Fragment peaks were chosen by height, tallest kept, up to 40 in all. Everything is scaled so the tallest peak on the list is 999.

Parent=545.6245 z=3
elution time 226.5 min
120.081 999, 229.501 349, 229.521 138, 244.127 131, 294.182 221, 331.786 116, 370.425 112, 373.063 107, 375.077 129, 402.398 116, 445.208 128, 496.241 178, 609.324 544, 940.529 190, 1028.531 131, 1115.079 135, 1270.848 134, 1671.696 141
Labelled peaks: 120.081 = immonium F, 294.182 = y_2, 496.241 = y_4, 609.324 = y_5, 940.529 = y_8
ID: MSTYLVAFIISDFK (90%)
Mods: none
Molecular formula: C78H119N15O21S
Theoretical neutral mass: 1633.8426 Da
Error: +5.6 ppm
Share of listed intensity explained: 53%
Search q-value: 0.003

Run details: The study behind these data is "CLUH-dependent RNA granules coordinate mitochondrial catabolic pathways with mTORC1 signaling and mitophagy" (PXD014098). Biological source: Mus musculus. Sample details: material: primary hepatocytes; genotype: liver-specific Cluh knockout. Proteins were cut into peptides with trypsin. Instrument = Q Exactive; fragmentation = HCD.